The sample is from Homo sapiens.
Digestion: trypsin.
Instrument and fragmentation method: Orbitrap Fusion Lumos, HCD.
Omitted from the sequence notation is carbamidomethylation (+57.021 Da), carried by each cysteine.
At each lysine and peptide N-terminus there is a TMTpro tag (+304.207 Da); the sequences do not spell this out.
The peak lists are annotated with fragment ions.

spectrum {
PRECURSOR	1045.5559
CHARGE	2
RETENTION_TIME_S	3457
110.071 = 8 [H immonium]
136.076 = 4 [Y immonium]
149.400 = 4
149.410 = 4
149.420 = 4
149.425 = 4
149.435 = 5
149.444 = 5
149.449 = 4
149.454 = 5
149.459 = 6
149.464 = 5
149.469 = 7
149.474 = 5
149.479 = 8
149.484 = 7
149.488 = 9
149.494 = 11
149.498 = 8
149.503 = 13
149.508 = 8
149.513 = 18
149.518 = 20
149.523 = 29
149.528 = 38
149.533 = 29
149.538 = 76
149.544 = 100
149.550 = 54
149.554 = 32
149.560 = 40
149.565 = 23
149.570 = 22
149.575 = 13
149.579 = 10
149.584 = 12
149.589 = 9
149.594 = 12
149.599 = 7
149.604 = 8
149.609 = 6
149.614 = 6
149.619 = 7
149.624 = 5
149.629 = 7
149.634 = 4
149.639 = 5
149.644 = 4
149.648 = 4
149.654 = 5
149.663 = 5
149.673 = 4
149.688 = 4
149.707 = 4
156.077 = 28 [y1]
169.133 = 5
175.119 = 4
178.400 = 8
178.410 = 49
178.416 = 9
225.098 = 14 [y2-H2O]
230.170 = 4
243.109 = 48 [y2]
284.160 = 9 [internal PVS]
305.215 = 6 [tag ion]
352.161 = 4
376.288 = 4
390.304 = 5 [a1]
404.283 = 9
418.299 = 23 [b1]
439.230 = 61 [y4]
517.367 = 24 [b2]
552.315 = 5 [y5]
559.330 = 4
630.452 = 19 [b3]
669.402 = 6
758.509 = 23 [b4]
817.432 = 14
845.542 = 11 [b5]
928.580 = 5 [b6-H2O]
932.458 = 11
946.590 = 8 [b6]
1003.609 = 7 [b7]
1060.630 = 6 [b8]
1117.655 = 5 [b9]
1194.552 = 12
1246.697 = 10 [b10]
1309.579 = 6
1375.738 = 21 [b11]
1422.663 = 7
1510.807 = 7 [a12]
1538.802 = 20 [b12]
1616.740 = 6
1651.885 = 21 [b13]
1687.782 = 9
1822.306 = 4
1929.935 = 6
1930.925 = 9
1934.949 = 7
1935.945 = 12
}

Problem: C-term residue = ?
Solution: Histidine [H].

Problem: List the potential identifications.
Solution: {"LVIQSTGGGEEYLPVSH": "high"}